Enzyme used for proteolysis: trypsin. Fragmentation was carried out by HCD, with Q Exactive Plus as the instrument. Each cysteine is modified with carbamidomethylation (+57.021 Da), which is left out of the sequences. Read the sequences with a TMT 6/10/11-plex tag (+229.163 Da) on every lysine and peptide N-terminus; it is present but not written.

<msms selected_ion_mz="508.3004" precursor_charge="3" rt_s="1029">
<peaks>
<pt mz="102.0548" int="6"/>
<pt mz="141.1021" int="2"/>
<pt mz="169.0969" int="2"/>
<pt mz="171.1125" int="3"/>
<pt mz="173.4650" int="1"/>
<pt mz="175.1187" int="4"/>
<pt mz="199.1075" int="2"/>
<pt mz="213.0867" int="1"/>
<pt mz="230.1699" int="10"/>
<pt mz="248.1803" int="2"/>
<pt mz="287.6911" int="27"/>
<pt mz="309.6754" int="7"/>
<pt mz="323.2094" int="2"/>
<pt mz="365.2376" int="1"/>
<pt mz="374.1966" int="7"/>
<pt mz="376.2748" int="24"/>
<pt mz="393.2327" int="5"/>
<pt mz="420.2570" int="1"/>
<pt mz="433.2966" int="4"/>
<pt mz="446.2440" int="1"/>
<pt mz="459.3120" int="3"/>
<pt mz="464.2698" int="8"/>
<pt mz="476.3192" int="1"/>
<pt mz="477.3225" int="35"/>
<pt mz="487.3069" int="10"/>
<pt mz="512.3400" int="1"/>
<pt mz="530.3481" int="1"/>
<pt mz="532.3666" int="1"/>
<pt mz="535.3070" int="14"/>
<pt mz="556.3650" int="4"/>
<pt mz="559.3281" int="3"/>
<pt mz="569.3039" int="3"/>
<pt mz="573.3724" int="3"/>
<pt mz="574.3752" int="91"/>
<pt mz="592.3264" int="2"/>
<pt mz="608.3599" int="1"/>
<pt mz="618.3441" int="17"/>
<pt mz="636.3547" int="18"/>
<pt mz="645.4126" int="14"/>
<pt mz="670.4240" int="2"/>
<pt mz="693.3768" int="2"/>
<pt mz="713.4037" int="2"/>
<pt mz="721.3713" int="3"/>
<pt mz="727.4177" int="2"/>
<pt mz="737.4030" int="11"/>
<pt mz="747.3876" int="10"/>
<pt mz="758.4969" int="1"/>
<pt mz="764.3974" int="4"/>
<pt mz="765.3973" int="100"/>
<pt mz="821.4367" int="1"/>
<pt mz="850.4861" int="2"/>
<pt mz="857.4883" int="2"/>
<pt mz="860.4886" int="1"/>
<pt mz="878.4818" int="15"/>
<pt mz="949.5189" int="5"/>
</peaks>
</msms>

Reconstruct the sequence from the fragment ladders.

The precursor's neutral mass is 1521.879 Da, given m/z 508.3004 and charge 3+.

The y series goes from the C-terminus, and its starting value is water plus a proton (19.018):
y1 376.2748: +357.2570 = K(+229.16)
y2 477.3225: +101.0477 = T
y3 574.3752: +97.0527 = P
y4 645.4126: +71.0374 = A
y5 758.4969: +113.0843 = L/I
MH+ - last y ion: 764.39 = residues not identified by this step

Here is the b series, read from the N-terminus and starting from a proton (1.007):
b1 393.2327: +392.2254 = Y with the terminal +229.16
b2 464.2698: +71.0371 = A
b3 535.3070: +71.0372 = A
b4 636.3547: +101.0477 = T
b5 765.3973: +129.0426 = E
b6 878.4818: +113.0845 = L/I
b7 949.5189: +71.0371 = A
From the end of the b ladder to the whole peptide (MH+, less water): 555.36 = residues not identified by this step

Matched to YAATEIAPTK, 1521.881 Da calc. These steps cannot tell L from I.

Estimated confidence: confident
Annotated peaks:
m/z 102.0548: imm(E)
m/z 141.1021: internal-AP-CO
m/z 169.0969: internal-AP
m/z 171.1125: internal-PT-CO
m/z 199.1075: internal-PT
m/z 230.1699: tag ion
m/z 287.6911: y3^2
m/z 323.2094: y4^2
m/z 365.2376: a1
m/z 376.2748: y1
m/z 393.2327: b1
m/z 459.3120: y2-H2O
m/z 464.2698: b2
m/z 477.3225: y2
m/z 535.3070: b3
m/z 556.3650: y3-H2O
m/z 574.3752: y3
m/z 608.3599: a4
m/z 618.3441: b4-H2O
m/z 636.3547: b4
m/z 645.4126: y4
m/z 737.4030: a5
m/z 747.3876: b5-H2O
m/z 758.4969: y5
m/z 765.3973: b5
m/z 850.4861: a6
m/z 878.4818: b6
m/z 949.5189: b7